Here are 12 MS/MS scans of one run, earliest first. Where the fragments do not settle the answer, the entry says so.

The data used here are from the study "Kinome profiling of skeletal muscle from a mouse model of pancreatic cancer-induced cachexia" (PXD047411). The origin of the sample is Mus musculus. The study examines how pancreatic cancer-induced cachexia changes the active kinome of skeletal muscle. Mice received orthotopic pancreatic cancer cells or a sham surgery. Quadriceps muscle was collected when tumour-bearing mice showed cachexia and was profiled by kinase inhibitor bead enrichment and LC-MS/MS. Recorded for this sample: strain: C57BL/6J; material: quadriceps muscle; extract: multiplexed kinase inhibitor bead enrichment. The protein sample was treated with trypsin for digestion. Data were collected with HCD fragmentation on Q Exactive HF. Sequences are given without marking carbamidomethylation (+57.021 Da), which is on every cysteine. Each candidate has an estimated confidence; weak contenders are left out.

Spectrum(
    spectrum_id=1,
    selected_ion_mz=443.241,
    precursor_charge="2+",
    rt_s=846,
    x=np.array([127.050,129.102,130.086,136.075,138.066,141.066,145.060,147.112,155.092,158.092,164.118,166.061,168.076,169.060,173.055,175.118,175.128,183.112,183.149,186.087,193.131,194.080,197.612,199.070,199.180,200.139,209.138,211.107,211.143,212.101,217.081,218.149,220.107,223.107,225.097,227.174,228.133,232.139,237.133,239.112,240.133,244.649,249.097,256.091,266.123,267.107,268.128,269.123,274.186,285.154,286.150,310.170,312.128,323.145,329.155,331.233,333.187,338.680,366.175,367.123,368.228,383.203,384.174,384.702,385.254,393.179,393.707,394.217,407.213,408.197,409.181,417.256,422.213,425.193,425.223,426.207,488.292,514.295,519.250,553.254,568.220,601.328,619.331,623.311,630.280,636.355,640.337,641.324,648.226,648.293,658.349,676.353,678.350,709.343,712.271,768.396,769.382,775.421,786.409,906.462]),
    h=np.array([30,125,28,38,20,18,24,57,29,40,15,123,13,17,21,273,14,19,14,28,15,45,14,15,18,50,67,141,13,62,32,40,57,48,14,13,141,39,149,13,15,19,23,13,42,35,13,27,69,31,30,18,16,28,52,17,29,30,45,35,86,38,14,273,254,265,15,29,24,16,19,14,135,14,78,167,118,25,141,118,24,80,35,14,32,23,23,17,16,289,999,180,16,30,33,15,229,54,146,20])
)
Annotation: y1 175.118, y3 385.254, y4 514.295, y5 601.328, y6 658.349, y7 786.409, y7++ 393.707, b2 228.133, b3 285.154, y1-NH3 158.092, y3-NH3 368.228, y6-H2O 640.337, y6-NH3 641.324, y7-H2O 768.396, y7-NH3 769.382, y7-H2O++ 384.702, b2-NH3 211.107, b3-NH3 268.128, a2 200.139, int. GS-H2O 127.050, int. GS 145.060, int. PI-CO 183.149, int. QG 186.087, int. SE-H2O 199.070, int. PI 211.143, int. SE 217.081
Call: VQGSEPIR
P(correct): 99%
Theoretical neutral mass: 884.4716 Da
Matched intensity: 45%
Organism: Mus musculus
Observed mass: 884.467 Da
Cleavage: one end was not made by the enzyme

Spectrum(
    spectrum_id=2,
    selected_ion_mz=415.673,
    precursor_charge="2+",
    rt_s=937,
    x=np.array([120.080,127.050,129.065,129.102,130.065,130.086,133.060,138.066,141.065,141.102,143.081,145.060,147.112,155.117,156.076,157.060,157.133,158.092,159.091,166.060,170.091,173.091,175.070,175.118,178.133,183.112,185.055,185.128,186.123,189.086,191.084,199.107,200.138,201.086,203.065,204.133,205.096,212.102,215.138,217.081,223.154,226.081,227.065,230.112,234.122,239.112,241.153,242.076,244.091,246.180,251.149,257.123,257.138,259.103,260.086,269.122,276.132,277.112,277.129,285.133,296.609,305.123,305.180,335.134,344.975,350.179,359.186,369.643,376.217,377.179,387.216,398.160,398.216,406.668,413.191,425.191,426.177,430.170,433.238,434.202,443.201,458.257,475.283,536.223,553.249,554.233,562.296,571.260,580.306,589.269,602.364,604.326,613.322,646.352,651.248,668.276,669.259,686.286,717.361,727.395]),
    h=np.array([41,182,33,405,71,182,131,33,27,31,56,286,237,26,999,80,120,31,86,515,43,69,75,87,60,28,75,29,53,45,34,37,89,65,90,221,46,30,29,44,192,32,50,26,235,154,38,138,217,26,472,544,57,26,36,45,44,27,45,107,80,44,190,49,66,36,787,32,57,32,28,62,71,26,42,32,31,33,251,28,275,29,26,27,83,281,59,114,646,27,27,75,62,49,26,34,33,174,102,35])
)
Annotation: y1 156.076, y2 257.123, y3 443.201, y4 571.260, y5 686.286, b2 145.060, b3 260.086, y1-H2O 138.066, y2-H2O 239.112, y3-H2O 425.191, y4-H2O 553.249, y4-NH3 554.233, y4-H2O++ 277.129, y5-H2O 668.276, y5-NH3 669.259, y5-NH3++ 335.134, b2-H2O 127.050, b3-H2O 242.076, precursor-H2O++ 406.668, int. DQW 430.170, immonium W 159.091
Call: GSDQWTH
P(correct): 99%
Theoretical neutral mass: 829.3355 Da
Matched intensity: 32%
Organism: Mus musculus
Observed mass: 829.331 Da
Cleavage: one end was not made by the enzyme

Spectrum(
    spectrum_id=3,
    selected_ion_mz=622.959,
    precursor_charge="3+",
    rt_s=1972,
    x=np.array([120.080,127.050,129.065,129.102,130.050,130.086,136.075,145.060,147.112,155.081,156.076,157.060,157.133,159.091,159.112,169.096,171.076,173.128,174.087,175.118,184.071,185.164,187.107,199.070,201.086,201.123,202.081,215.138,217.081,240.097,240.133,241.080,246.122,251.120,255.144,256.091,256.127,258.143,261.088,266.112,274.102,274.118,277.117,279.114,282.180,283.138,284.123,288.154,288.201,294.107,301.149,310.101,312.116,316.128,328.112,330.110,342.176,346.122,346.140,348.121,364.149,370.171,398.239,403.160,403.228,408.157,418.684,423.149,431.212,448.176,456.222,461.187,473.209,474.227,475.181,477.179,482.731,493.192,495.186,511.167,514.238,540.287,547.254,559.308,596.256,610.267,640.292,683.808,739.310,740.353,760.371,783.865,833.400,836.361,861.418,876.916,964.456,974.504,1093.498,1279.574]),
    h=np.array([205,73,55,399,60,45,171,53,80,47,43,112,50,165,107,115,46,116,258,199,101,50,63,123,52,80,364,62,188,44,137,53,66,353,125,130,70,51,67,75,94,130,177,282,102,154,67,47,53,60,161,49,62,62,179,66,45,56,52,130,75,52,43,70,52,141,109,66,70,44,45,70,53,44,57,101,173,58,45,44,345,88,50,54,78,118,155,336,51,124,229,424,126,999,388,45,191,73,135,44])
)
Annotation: y1 175.118, y5 473.209, y6 610.267, y7 739.310, y8 836.361, y8++ 418.684, y9 964.456, y9++ 482.731, y10 1093.498, y10++ 547.254, y11 1279.574, y11++ 640.292, y12++ 683.808, y13++ 740.353, y14++ 783.865, y15++ 833.400, y16++ 876.916, b2 202.081, b3 301.149, b2-H2O 184.071, b3-H2O 283.138, b3-NH3 284.123, b4-H2O 370.171, a2 174.087, int. SLS 288.154, int. SWE 403.160, immonium W 159.091
Call: NSVSLSWEKPEHD[Dehydrated]GGSR
P(correct): 60%
Competing matches: NSVSLSWEKPEHDGGS[Dehydrated]R (30%)
Organism: Mus musculus
Observed mass: 1865.855 Da

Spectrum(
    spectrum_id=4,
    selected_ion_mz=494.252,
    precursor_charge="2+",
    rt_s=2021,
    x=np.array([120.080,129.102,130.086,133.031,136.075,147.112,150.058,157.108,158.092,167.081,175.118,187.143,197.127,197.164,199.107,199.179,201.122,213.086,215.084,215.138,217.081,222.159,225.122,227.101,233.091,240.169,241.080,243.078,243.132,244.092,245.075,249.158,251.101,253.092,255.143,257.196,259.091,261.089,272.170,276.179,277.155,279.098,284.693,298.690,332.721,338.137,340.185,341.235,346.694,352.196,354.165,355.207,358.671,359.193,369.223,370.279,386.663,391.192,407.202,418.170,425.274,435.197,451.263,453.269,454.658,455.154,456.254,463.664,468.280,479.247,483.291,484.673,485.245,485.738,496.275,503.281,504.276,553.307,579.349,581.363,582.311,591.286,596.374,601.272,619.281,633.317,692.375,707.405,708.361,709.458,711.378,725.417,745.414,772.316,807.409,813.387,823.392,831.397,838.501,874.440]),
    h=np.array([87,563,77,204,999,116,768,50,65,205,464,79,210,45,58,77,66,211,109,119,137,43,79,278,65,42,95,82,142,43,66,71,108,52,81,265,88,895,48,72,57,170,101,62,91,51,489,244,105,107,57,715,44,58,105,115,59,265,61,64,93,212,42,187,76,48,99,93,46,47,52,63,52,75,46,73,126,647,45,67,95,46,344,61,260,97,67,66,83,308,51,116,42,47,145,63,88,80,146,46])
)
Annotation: y1 175.118, y2 272.170, y3 369.223, y4 456.254, y5 553.307, y5++ 277.155, y6++ 355.207, b2 279.098, b3 435.197, b5 619.281, b6++ 358.671, b7 813.387, y1-H2O 157.108, y1-NH3 158.092, y2-NH3 255.143, y3-NH3 352.196, y6-NH3 692.375, y6-NH3++ 346.694, y7-NH3 807.409, b2-H2O 261.089, b3-NH3 418.170, b5-H2O 601.272, a2 251.101, a5 591.286, precursor-H2O++ 485.245, precursor-NH3++ 485.738, immonium Y 136.075
Call: YDRPSPPR
P(correct): 99%
Theoretical neutral mass: 986.4934 Da
Matched intensity: 39%
Organism: Mus musculus
Observed mass: 986.489 Da
Cleavage: one end was not made by the enzyme

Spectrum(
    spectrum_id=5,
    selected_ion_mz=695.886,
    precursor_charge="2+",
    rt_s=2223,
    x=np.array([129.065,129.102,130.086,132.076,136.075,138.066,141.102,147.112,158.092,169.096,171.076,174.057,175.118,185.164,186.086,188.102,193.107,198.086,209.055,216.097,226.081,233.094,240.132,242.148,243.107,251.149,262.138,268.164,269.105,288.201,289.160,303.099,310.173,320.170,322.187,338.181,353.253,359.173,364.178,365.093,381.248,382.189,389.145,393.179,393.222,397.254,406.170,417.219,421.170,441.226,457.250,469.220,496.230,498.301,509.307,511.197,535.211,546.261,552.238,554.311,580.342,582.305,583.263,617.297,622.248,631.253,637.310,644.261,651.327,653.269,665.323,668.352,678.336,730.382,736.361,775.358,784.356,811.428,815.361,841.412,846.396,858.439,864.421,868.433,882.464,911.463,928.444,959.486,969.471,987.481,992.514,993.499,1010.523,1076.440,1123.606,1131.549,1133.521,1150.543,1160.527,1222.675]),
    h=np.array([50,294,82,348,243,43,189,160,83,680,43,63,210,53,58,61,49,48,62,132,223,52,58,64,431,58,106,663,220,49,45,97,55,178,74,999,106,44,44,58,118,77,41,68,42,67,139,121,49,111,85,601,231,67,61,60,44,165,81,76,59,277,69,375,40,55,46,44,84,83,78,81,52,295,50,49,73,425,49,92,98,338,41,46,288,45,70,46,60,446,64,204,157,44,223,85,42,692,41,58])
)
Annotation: y1 147.112, y3 397.254, y4 498.301, y7 811.428, y8 882.464, y9 1010.523, y10 1123.606, y11 1222.675, b2 169.096, b3 268.164, b4 381.248, b5 509.307, b6 580.342, y1-H2O 129.102, y1-NH3 130.086, y9-H2O 992.514, y9-NH3 993.499, a2 141.102, a4 353.253, int. PSETH 552.238, int. PSETHI 665.323
Call: PAVIQAPSETHIK
P(correct): 99%
Theoretical neutral mass: 1389.7616 Da
Matched intensity: 29%
Organism: Mus musculus
Observed mass: 1389.757 Da

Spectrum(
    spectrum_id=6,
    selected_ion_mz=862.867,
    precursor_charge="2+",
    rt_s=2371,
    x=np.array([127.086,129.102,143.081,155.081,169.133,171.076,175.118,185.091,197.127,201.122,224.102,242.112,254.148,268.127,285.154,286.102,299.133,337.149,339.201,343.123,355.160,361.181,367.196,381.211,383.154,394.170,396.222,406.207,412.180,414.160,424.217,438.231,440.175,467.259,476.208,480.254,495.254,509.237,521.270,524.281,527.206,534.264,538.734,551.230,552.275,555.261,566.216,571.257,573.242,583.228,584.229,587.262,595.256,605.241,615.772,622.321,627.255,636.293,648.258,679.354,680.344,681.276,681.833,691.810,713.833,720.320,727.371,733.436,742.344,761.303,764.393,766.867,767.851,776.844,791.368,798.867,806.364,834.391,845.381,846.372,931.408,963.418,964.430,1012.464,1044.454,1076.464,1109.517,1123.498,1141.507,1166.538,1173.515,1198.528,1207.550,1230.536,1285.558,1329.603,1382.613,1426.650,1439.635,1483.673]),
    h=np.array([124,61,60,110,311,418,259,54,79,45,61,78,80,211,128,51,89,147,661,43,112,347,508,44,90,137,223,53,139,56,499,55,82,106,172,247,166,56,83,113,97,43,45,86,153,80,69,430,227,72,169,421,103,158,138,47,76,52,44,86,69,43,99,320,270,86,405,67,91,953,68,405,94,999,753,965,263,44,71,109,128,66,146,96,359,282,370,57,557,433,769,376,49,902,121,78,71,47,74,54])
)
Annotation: y1 175.118, y3 361.181, y4 476.208, y6 648.258, y7 761.303, y9 931.408, y10 1044.454, y11 1141.507, y11++ 571.257, y12 1198.528, y13 1285.558, y14 1382.613, y14++ 691.810, y15 1439.635, y15++ 720.320, y16++ 776.844, b3 286.102, b4 343.123, b5 440.175, b6 527.206, b7 584.229, b8 681.276, b11 964.430, y11-H2O 1123.498, b7-H2O 566.216, a5 412.180, int. GPS-H2O 224.102, int. GPS 242.112, int. P[Oxidation]GP 268.127, int. GPSG 299.133, int. P[Oxidation]GPS 355.160, int. PP[Oxidation]GI 381.211, int. DP[Oxidation]GP 383.154
Call: GDP[Oxidation]GPSGPP[Oxidation]GIP[Oxidation]GDDGER
P(correct): 90%
Theoretical neutral mass: 1723.7285 Da
Matched intensity: 34%
Organism: Mus musculus
Observed mass: 1723.719 Da

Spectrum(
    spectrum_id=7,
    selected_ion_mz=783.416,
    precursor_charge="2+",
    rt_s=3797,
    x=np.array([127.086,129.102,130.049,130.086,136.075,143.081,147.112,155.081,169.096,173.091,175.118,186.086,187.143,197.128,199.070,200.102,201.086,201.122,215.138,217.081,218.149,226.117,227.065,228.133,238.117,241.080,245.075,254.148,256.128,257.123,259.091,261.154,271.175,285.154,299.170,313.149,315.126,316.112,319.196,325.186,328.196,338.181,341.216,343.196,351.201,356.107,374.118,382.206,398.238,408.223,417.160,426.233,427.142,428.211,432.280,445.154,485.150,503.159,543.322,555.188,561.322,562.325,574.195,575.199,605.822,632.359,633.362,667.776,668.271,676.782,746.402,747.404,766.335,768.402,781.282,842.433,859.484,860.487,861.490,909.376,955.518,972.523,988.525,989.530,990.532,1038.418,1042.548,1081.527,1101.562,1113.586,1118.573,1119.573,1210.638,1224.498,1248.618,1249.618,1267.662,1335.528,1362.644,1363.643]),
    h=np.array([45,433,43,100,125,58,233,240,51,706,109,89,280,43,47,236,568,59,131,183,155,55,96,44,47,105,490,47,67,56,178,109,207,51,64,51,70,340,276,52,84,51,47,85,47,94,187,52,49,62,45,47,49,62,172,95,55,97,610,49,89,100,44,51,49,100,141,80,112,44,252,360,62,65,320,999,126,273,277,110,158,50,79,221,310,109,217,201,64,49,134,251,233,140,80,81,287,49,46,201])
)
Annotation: y1 175.118, y5 543.322, y8 842.433, y9 955.518, y10 1042.548, y11 1113.586, y12 1210.638, y12++ 605.822, y13 1267.662, b2 143.081, b3 200.102, b4 299.170, b5-H2O 338.181, a4 271.175, int. GPA 226.117, int. AGV 228.133, int. PAS-H2O 238.117, int. VGP 254.148, int. PAS 256.128, int. AGVG 285.154, int. GPAS 313.149, int. VGPA 325.186
Call: AAGVGPASLPSDPVTAR
P(correct): 99%
Theoretical neutral mass: 1564.8209 Da
Matched intensity: 25%
Organism: Mus musculus
Observed mass: 1564.817 Da
Cleavage: one end was not made by the enzyme

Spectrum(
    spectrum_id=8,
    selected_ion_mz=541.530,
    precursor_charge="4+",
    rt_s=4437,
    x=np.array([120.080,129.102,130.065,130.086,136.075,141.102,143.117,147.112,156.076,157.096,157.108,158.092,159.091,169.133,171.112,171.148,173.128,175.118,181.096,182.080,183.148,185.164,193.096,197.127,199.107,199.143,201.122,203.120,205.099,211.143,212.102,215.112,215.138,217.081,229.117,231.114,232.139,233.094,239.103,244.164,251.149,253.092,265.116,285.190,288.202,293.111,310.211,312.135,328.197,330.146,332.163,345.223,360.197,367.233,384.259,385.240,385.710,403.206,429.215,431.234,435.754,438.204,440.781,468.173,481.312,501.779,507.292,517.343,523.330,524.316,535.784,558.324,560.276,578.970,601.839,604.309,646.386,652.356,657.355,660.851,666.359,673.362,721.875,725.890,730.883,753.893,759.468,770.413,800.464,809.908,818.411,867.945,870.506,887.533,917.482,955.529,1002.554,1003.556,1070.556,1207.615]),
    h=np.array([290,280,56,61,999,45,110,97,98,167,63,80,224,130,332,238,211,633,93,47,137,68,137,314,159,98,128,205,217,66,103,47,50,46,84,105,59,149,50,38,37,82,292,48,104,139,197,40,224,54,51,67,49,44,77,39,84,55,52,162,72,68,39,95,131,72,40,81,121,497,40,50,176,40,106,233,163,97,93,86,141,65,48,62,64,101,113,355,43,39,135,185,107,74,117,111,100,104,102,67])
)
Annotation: y1 175.118, y3 360.197, y4 431.234, y5 560.276, y6 673.362, y7 770.413, y7++ 385.710, y9 955.529, y10 1070.556, y10++ 535.784, y11 1207.615, y11++ 604.309, y11+++ 403.206, y12++ 660.851, y13++ 753.893, y14++ 818.411, y15++ 867.945, y15+++ 578.970, y16++ 917.482, b2 199.107, b3 330.146, b4 429.215, y1-H2O 157.108, y1-NH3 158.092, b2-H2O 181.096, b3-H2O 312.135, a2 171.112, int. TMV 332.163, int. HDGK 438.204, immonium W 159.091
Call: PTMVVEWLHDGKPLEAANR
P(correct): 99%
Theoretical neutral mass: 2162.0943 Da
Matched intensity: 31%
Organism: Mus musculus
Observed mass: 2162.091 Da
Cleavage: one end was not made by the enzyme

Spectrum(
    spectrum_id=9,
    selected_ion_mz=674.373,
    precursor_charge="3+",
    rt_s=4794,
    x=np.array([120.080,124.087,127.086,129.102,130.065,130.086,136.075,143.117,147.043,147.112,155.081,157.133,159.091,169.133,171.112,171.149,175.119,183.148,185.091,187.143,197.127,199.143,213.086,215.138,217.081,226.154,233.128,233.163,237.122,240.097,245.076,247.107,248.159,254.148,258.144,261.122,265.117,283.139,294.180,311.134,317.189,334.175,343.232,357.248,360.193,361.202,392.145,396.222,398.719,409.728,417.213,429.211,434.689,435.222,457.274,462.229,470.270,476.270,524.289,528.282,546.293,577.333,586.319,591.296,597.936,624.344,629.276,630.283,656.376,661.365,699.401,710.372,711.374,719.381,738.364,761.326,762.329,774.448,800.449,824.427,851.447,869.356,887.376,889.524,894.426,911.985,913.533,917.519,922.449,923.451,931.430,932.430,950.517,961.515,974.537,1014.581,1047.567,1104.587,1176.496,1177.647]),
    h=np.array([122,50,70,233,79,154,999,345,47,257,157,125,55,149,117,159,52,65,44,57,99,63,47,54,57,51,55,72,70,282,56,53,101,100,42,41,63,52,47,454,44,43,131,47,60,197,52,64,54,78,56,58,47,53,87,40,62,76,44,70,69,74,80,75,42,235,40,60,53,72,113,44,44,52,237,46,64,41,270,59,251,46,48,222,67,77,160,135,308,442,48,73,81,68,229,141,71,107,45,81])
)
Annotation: y1 147.112, y2 248.159, y4 476.270, y5 591.296, y6 738.364, y7 851.447, y8 950.517, y9 1047.567, y9++ 524.289, y10 1104.587, y17++ 911.985, y18++ 961.515, b2 199.143, b4 470.270, b6 624.344, b7++ 361.202, b8++ 409.728, b9 917.519, b10 974.537, y1-H2O 129.102, y1-NH3 130.086, y14-NH3++ 719.381, a2 171.149, a9 889.524, int. PVG 254.148, int. PPV 294.180, int. FDE 392.145, immonium F 120.080
Call: VVDRPGPPVGPVIFDEVTK
P(correct): 99%
Theoretical neutral mass: 2020.0993 Da
Matched intensity: 32%
Organism: Mus musculus
Observed mass: 2020.097 Da
Cleavage: one end was not made by the enzyme

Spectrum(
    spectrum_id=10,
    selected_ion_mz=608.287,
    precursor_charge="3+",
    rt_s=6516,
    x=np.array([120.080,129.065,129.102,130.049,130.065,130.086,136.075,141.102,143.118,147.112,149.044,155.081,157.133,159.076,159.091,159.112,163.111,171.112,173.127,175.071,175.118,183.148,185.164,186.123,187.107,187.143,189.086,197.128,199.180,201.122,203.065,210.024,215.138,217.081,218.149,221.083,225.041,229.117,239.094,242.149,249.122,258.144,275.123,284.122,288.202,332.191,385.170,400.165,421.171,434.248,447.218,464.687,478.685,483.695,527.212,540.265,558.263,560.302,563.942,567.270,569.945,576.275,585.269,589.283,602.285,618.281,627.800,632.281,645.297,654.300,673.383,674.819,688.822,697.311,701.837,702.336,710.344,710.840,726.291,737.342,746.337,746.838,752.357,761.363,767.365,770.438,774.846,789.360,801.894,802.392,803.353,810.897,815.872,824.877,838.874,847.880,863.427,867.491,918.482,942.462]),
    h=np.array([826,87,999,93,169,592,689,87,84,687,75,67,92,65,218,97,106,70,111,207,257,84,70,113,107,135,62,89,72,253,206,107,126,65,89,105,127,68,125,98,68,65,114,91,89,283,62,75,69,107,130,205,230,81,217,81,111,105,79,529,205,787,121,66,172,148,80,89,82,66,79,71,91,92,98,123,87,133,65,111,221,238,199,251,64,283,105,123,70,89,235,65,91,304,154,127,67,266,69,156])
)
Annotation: y1 147.112, y2 218.149, y4 332.191, y5 447.218, y6 560.302, y7 673.383, y8 770.438, y9 867.491, y9++ 434.248, y12++ 654.300, y13++ 710.840, y14++ 761.363, y15++ 810.897, y16+++ 569.945, b2 203.065, y1-H2O 129.102, y1-NH3 130.086, y2-NH3 201.122, y3-NH3 258.144, y12-H2O++ 645.297, y13-H2O++ 701.837, y14-H2O++ 752.357, y15-H2O++ 801.894, y15-NH3++ 802.392, b3-H2O 284.122, b4-H2O 385.170, a2 175.071, precursor-H2O+++ 602.285, immonium W 159.091, y13-H2O++ isotope 702.336
Call: DSVTLSWEPPLIDGGAK, carrying a calcium ion in place of two protons (+37.947 Da) at an undetermined site
P(correct): 90%
Organism: Mus musculus
Observed mass: 1821.839 Da

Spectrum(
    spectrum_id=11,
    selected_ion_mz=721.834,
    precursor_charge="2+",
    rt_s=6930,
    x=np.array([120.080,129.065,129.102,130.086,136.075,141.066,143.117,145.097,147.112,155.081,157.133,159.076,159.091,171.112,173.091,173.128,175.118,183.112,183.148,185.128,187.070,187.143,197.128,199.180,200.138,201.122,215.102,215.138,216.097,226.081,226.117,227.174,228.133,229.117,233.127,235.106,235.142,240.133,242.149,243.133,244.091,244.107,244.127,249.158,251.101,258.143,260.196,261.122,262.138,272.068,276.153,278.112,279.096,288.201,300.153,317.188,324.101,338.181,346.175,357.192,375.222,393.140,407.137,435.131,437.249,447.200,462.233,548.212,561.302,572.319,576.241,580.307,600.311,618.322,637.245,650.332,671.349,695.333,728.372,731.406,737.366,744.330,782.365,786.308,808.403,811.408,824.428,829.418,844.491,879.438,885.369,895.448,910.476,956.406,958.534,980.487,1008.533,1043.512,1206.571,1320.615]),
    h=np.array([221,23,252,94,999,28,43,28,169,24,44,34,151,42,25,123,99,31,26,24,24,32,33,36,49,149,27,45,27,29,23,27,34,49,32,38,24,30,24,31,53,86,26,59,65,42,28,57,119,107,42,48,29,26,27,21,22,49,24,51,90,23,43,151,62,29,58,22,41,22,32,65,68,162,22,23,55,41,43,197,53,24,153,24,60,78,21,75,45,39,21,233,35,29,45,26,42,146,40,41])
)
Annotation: y1 175.118, y2 338.181, y4 580.307, y5 695.333, y6 782.365, y7 895.448, y8 1008.533, b2 272.068, b3 435.131, b4 548.212, a3 407.137, immonium Y 136.075
Call: CQ[Ammonia-loss]YILSDLEYR
P(correct): 75%
Observed mass: 1441.653 Da

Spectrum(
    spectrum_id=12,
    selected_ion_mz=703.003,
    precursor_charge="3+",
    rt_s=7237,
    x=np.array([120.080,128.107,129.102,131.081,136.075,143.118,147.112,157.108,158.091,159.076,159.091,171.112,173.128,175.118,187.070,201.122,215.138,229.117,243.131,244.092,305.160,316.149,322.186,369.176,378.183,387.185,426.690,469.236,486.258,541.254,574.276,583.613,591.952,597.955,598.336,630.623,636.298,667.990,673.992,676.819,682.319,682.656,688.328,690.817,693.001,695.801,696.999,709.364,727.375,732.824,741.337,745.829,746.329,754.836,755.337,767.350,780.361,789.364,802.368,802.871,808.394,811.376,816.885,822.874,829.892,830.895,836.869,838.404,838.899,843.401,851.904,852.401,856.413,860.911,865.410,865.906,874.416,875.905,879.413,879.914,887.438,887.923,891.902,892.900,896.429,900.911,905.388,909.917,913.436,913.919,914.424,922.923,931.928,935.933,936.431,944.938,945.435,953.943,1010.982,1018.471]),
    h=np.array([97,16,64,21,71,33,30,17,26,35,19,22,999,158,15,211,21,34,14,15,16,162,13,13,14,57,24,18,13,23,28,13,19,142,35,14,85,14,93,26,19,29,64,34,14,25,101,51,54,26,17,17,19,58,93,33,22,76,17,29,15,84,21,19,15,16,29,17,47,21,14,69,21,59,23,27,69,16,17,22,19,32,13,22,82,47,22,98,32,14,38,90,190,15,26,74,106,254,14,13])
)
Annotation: no ion series assigned
Call: none found
Observed mass: 2105.987 Da